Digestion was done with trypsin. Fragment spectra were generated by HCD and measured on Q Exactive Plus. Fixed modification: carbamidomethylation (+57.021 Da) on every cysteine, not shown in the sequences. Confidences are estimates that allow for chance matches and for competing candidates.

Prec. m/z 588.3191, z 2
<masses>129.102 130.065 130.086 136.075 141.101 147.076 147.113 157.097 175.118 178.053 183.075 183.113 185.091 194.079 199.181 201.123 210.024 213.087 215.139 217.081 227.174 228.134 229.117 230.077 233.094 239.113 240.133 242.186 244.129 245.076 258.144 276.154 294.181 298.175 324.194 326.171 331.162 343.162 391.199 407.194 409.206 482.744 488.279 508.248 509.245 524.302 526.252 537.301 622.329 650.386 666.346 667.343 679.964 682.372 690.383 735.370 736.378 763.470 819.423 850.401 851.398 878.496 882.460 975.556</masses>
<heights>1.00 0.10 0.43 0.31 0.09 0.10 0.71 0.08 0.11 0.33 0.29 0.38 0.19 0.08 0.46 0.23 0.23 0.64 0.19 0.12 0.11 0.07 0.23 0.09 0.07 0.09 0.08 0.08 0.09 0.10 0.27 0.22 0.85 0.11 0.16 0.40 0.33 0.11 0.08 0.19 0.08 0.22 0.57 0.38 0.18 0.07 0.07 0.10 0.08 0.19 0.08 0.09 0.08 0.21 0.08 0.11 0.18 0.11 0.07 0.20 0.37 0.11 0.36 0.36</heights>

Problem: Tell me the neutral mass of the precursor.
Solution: The m/z less the proton mass (1.00728), all multiplied by 2, is 1174.624 Da.

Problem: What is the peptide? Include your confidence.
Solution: [+42.0106]-SAPDILKDFK (prob. 99%)

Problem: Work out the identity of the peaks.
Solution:
129.102 → y1-H2O
130.086 → y1-NH3
147.113 → y1
183.075 → b2-H2O
294.181 → y2
326.171 → int. PDI
391.199 → y3-H2O
409.206 → y3
488.279 → y8 2+
526.252 → b5
537.301 → y4
650.386 → y5
682.372 → int. PDILKD
763.470 → y6
878.496 → y7
882.460 → b8
975.556 → y8

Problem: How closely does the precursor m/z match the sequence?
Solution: Taking 588.3190 as the calculated m/z, the error equals +0.2 ppm.

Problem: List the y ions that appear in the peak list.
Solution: y1, y2, y3, y4, y5, y6, y7 and y8.

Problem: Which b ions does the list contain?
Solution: b5 and b8.

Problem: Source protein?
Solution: Ragulator complex protein LAMTOR4 homolog (DDB_G0291948, Q54DY3), residues 2 to 11.